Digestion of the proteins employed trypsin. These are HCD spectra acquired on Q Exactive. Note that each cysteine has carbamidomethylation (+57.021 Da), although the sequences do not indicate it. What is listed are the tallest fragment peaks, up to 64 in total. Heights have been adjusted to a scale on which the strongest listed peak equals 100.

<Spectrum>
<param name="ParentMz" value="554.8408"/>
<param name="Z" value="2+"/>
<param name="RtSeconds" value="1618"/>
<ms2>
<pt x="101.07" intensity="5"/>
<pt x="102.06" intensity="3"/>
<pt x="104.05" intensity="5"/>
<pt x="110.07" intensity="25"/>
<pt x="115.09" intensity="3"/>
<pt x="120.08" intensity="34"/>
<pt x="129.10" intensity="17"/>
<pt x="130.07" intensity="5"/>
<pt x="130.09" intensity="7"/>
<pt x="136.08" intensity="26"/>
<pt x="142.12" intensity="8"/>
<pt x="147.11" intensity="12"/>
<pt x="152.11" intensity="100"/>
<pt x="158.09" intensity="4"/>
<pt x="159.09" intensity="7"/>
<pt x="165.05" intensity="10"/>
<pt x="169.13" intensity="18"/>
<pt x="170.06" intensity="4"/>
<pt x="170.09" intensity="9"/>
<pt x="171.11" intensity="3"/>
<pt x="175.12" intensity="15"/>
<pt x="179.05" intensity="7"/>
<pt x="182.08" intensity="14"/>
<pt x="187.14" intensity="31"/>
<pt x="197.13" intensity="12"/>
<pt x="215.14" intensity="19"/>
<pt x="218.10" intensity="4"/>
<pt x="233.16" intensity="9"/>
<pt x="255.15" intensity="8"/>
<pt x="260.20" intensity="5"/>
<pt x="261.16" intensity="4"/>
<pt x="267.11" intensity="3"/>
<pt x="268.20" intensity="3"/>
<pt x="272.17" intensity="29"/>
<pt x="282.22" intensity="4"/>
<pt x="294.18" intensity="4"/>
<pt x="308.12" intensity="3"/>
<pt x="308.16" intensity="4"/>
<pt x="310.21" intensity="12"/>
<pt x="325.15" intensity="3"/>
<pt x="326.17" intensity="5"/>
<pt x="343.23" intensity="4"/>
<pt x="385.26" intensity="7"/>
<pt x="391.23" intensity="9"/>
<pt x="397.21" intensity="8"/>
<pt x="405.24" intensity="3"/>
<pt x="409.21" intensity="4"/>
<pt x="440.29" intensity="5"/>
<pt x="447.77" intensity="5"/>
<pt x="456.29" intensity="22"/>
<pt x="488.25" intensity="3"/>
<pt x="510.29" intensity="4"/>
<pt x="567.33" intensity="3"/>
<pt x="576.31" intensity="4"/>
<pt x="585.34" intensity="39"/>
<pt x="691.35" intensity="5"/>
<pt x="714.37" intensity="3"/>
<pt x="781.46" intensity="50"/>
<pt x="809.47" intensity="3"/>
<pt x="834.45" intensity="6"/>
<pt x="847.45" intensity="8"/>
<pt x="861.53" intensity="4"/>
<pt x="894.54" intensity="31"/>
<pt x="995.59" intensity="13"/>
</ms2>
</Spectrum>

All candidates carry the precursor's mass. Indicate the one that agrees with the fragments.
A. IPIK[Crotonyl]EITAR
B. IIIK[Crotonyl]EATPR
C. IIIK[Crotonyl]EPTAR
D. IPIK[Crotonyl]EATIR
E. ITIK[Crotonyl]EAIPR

Select E (ITIK[Crotonyl]EAIPR).

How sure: 0.99
Labelled peaks: y6 (781.46) | y5 (585.34) | y7 (894.54) | a2 (187.14) | y2 (272.17) | y4 (456.29) | b2 (215.14) | y1 (175.12) | y8 (995.59) | b3-H2O (310.21) | b2-H2O (197.13) | y6^2+ (391.23) | y2-NH3 (255.15) | K[Crotonyl]EA internal (397.21) | y3 (385.26) | y7^2+ (447.77) | K[Crotonyl]E internal (326.17) | IK[Crotonyl]EA internal (510.29) | K[Crotonyl]E-H2O internal (308.16) | y1-NH3 (158.09) | Imm-E (102.06) | y5-H2O (567.33)